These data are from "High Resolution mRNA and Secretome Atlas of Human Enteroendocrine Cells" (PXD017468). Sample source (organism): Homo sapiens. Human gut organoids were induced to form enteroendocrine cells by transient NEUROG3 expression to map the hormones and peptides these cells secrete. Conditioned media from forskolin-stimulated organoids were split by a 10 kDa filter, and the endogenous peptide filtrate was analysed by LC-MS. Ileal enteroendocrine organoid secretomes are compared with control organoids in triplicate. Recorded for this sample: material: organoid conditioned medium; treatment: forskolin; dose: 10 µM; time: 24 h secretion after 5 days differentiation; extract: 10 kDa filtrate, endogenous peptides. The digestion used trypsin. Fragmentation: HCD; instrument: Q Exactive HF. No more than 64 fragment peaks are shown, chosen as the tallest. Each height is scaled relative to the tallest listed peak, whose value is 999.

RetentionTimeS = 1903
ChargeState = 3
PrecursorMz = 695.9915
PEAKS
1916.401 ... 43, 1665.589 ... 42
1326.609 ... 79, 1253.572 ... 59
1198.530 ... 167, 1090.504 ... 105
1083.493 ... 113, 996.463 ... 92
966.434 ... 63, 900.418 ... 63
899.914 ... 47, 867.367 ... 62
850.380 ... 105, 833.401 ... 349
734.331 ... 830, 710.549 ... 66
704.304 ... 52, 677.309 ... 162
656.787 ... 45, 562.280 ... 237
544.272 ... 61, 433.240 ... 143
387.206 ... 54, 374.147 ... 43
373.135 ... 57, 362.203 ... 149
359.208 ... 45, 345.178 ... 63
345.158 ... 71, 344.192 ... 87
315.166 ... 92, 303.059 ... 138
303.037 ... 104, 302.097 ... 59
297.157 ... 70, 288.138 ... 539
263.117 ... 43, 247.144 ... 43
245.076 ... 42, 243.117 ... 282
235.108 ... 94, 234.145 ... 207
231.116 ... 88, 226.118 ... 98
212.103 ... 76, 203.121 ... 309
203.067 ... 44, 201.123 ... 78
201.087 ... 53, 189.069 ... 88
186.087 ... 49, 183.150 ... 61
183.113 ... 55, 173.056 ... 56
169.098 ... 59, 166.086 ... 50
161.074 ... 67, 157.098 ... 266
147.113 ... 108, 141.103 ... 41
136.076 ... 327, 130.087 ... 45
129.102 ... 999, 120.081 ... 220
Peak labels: y1+ at 147.113, y2+ at 234.145, y3+ at 362.203, y4+ at 433.240, y5+ at 562.280, y6+ at 677.309, y7+ at 734.331, y8+ at 833.401, y9+ at 996.463, y10+ at 1083.493, y11+ at 1198.530, y12+ at 1326.609, y16++ at 850.380, y17++ at 899.914, b2+ at 157.098, b3+ at 288.138, b4+ at 387.206, b11+ at 1090.504, b12+ at 1253.572, y1-NH3+ at 130.087, y3-H2O+ at 344.192, y3-NH3+ at 345.178, y5-H2O+ at 544.272, a2+ at 129.102, a4+ at 359.208, int. GM-CO at 161.074, int. GD at 173.056, int. GQ at 186.087, int. GM at 189.069, int. EA at 201.087, int. DS at 203.067, int. VM-CO at 203.121, int. VM at 231.116, int. DE at 245.076, int. GDE at 302.097, int. VGMG at 345.158, int. GDEA at 373.135, int. GMGQ at 374.147, immonium Y at 136.076, y17++ 13C at 900.418
Putative peptide: GVMVGMGQKDSYVGDEAQSK
Estimated probability: 0.99
Also possible: none
Mods: none; Elemental formula: C86H140N24O32S2; Monoisotopic mass: 2084.9507 Da; Precursor error: +0.9 ppm; Explained intensity: 77%; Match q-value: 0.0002; Termini: one end was not made by the enzyme; Residues whose order the peaks leave open: G1-V2, G5-Q8